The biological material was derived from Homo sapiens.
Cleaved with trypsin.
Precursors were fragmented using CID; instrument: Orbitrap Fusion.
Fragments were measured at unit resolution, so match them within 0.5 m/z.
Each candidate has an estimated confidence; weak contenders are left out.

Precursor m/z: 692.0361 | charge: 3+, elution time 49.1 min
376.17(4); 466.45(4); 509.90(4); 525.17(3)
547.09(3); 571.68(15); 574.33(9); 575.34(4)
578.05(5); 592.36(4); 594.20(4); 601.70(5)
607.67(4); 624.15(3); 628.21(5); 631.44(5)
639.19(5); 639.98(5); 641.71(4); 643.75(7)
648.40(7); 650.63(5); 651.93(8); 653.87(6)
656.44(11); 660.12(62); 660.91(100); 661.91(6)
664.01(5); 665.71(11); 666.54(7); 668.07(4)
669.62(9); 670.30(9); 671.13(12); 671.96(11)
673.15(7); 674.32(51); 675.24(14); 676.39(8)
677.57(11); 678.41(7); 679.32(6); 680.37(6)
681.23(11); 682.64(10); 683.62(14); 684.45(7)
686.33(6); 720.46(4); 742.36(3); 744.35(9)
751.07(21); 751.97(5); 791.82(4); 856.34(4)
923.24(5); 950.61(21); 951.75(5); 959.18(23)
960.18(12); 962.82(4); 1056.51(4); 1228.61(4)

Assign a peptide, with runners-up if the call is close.
[TMT6plex]-QTDK[TMT6plex]SPSQPAANTDR
How sure: very high

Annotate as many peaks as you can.
744.35: y7, 1056.51: y10 +PSQ, 751.07: y12 2+ +K[TMT6plex]S, 574.33: b3 +[TMT6plex]-QTD, 665.71: b8 2+, 950.61: b14 2+, 575.34: b3 13C